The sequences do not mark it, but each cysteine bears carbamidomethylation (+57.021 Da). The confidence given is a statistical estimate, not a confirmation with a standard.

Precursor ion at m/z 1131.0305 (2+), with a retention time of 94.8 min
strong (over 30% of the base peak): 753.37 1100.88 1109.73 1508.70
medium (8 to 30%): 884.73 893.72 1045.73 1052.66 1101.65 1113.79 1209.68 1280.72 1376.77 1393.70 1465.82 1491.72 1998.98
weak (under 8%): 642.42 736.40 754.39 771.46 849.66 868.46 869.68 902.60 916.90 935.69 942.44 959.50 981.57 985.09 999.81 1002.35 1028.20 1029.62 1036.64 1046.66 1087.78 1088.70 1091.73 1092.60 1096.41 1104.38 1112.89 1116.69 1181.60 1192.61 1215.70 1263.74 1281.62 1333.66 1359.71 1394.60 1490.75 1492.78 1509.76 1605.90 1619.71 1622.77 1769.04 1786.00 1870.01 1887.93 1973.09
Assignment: [Carbamyl]-QSGLGREMGSYALDNYTEVK
Est. probability: 80%
Observed mass: 2260.046 Da
Peak assignments: b6 = 642.42 | y6-NH3 = 736.40 | y6 = 753.37 | b7 = 771.46 | y7 = 868.46 | b8-H2O or b16-H2O^2+ = 884.73 | b16^2+ = 893.72 | b8 = 902.60 | b9-NH3 = 942.44 | b9 = 959.50 | y8 = 981.57 | b10-NH3 = 1029.62 | y19^2+ = 1045.73 | y9 = 1052.66 | a11 = 1181.60 | b11-NH3 = 1192.61 | b11 = 1209.68 | y10 = 1215.70 | b12-NH3 = 1263.74 | b12 = 1280.72 | b12 iso1 = 1281.62 | y12 = 1359.71 | b13-NH3 = 1376.77 | b13 = 1393.70 | b13 iso1 = 1394.60 | b14-NH3 = 1491.72 | b14-NH3 iso1 = 1492.78 | b14 = 1508.70 | b14 iso1 = 1509.76 | b15-NH3 = 1605.90 | y14 = 1619.71 | b15 = 1622.77 | b16 = 1786.00 | b17-NH3 = 1870.01 | b18-NH3 = 1998.98

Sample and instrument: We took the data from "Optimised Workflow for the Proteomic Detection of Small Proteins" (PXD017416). organism=Bacillus subtilis subsp. subtilis str. 168. Recorded for this sample: strain: 168 trp+; material: cells; extract: Lys-C digest; method: LTQ Orbitrap Elite, CID. Fragmentation was done with CID. Low-resolution MS/MS; allow 0.5 m/z on fragment masses.